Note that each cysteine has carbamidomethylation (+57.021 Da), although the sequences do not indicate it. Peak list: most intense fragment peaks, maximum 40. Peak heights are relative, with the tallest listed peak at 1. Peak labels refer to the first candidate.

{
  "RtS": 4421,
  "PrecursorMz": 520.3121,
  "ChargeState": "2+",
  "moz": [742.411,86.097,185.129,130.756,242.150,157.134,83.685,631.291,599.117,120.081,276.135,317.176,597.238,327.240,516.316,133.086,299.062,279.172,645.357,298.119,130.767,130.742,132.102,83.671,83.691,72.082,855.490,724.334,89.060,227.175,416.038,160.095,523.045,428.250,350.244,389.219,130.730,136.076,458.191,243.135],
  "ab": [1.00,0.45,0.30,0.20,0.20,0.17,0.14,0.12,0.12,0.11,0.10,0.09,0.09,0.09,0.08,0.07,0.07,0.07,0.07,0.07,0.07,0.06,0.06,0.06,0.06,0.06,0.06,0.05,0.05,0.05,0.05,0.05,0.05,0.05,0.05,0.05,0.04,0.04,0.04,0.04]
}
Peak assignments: 516.316 -> y_4, 645.357 -> y_5 +E, 742.411 -> y_6 +P, 855.490 -> y_7 +L, 428.250 -> y_7 2+, 185.129 -> b_2 +AL, 157.134 -> a_2, 227.175 -> int. LL, 243.135 -> int. EL, 72.082 -> Imm-V, 86.097 -> Imm-L/I
Best match: ALLPELREV
Match confidence: 98%
Not ruled out: none found
Mods: none
Calculated monoisotopic mass: 1038.6073 Da
Precursor mass error: +2.2 ppm
Explained intensity: 50%
Bonds covered: 4 of 8
From protein: Acetylcholine receptor subunit beta (CHRNB1, P11230)
Species: Homo sapiens
Residues whose order the peaks leave open: A1-L2, L6-V9

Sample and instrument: The sample was sourced from Homo sapiens. Protease treatment was omitted before the peptides were measured. Measurements were performed with Q Exactive HF as the instrument.